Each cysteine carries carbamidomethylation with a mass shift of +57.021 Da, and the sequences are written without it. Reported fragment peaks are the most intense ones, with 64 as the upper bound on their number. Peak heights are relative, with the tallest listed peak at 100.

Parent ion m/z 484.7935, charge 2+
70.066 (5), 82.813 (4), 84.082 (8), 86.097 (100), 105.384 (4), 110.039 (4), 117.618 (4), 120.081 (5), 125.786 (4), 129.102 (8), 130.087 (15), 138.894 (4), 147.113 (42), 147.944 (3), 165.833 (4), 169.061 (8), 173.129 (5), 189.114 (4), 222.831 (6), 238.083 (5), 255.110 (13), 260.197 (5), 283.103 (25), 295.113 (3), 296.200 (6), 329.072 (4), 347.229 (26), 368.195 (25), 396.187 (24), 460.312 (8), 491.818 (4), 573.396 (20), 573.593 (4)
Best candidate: [-17.0265]-QGGGLLISIK
Reliability: very strong
Mods: cyclisation to pyroglutamate on the N-terminus | Molecular formula: C44H77N11O13 | Monoisotopic mass: 967.5702 Da | Precursor error: +2.3 ppm | Intensity explained: 80% | Backbone bonds with an ion: 7 of 9 | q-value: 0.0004 | Source protein: rRNA 2'-O-methyltransferase fibrillarin (SMACR_02563, A0A8S8ZF10) | Location: 100-109 | Neutral mass: 967.572 Da
Assignments: y1 147.11, y2 260.20, y3 347.23, y4 460.31, y5 573.40, b2 169.06, b4 283.10, b5 396.19, y1-H2O 129.10, y1-NH3 130.09, a4 255.11, a5 368.20, imm K-NH3 84.08, imm L/I 86.10

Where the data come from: Sample species: Sordaria macrospora. Proximity labeling (BioID) with a smaller miniTurboID biotin ligase was tested in the filamentous fungus Sordaria macrospora, using the STRIPAK interactor SCI1 as bait. Strains expressing SCI1-TurboID, SCI1-miniTurboID (complementing a sci1 deletion) or free TurboID (control) were grown in three biological replicates, and biotinylated proteins were enriched and identified by label-free LC-MS. Sample details: material: mycelium, biotin affinity-enriched proteins; medium: Biomalt maize medium. Peptides were produced with trypsin as the protease. Analysis was carried out on Q Exactive HF. Peaks come from MaxQuant's processed lists, in which most multiply charged fragments are given as 1+.